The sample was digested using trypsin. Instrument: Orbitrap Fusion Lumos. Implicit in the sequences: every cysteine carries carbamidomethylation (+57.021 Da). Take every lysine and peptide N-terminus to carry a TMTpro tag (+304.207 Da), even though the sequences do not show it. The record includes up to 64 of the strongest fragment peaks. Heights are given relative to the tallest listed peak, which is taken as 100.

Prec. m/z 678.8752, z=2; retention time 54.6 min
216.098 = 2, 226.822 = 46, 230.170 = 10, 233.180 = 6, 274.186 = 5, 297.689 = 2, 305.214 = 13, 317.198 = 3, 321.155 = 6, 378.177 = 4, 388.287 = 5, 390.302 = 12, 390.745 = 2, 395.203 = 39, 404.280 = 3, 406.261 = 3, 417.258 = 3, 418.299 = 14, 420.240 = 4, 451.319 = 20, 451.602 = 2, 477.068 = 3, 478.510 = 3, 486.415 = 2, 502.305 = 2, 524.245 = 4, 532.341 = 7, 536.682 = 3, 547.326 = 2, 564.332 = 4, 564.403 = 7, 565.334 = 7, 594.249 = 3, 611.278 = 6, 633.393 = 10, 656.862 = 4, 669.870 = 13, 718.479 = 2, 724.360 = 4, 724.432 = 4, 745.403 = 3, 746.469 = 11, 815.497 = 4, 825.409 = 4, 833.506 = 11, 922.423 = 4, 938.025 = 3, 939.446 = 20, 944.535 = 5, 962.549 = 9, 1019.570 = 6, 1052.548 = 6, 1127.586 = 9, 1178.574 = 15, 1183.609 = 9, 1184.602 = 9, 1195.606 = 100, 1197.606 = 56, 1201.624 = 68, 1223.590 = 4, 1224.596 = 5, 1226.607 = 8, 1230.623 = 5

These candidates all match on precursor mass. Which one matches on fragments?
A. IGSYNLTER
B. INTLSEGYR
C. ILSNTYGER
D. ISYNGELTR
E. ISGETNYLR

B, INTLSEGYR.

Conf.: confident, 99%
Fragment assignments:
  395.203 y3
  939.446 y8
  418.299 b1
  305.214 whole tag
  669.870 parent-H2O(2+)
  390.302 a1
  746.469 b4
  833.506 b5
  633.393 b3
  962.549 b6
  532.341 b2
  1019.570 b7
  611.278 y5
  321.155 y2-NH3
  944.535 b6-H2O
  378.177 y3-NH3
  922.423 y8-NH3
  825.409 y7
  524.245 y4
  724.360 y6
  815.497 b5-H2O
  594.249 y5-NH3
  718.479 a4